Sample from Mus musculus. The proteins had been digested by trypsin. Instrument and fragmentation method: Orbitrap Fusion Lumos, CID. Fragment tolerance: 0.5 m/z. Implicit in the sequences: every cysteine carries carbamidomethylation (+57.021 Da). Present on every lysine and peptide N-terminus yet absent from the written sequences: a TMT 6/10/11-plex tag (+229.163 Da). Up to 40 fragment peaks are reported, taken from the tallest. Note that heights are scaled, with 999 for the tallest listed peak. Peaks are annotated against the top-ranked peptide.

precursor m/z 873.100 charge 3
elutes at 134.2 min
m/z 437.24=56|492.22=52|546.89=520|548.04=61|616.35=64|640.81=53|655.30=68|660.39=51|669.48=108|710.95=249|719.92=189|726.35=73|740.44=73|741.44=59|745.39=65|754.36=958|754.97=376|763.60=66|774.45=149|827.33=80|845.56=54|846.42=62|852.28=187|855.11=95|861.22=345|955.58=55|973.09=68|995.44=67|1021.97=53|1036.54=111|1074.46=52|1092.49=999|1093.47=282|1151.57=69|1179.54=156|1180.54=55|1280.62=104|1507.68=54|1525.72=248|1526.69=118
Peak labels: 1092.49 y_10; 754.36 b_13-H2O(2+); 546.89 y_10(2+); 1093.47 y_10 13C; 710.95 b_12-H2O(2+); 1525.72 b_13; 719.92 b_12(2+); 1179.54 y_11; 774.45 b_6; 1526.69 b_13 13C; 1036.54 b_8; 669.48 y_13(2+) or b_11(2+); 1280.62 y_12 or b_10; 827.33 y_7; 726.35 y_6; 1151.57 b_9; 655.30 y_5; 973.09 b_18-H2O(2+); 995.44 y_9; 763.60 b_13(2+); 616.35 b_4; 437.24 b_7(2+); 1180.54 y_11 13C; 1507.68 b_13-H2O; 845.56 a_7; 492.22 y_4; 1074.46 y_10-H2O
Candidate: TVSVSAVYDEGTSPPATAYDTTR (prob. 0.99)
PTMs: only the fixed ones
Molecular formula: C110[13C]4H178N27[15N]O42
Intensity explained: 77%
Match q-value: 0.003
Species: Mus musculus
Measured neutral mass: 2616.278 Da
Specificity: one end was not made by the enzyme
Residues whose order the peaks leave open: T1-V4, S5-A6, E10-T12, P15-A16, D20-R23